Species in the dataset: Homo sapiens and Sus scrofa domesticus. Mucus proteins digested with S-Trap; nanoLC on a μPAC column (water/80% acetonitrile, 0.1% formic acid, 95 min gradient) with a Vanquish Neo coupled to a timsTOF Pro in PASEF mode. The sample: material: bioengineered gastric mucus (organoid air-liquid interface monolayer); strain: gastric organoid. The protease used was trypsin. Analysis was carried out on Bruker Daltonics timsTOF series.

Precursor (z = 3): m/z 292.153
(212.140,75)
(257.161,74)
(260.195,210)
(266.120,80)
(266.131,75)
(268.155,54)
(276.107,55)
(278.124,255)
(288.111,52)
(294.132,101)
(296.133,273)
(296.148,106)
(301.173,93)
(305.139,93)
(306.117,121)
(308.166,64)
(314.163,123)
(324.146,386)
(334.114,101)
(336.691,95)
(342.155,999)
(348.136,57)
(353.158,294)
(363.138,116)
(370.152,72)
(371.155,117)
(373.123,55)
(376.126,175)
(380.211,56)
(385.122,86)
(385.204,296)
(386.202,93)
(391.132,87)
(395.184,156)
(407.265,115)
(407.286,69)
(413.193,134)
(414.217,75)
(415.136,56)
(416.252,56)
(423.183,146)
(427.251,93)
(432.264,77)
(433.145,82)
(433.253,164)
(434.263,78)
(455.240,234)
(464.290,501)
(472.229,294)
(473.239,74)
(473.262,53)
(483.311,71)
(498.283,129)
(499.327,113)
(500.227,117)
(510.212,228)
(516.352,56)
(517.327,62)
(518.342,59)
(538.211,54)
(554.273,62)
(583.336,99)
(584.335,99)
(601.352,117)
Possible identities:
  DSAHGFLK (0.90)
Monoisotopic mass: 873.4345 Da; Share of listed intensity explained: 14%; Backbone bonds with an ion: 6 of 7; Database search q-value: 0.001; From protein: Serotransferrin (TF, P02787); Order not fixed by the main ion series: L7-K8
Marked peaks:
464.29 → y_4
260.20 → y_2
601.35 → y_5
407.27 → y_3
336.69 → y_6^2
301.17 → y_5^2
380.21 → y_7^2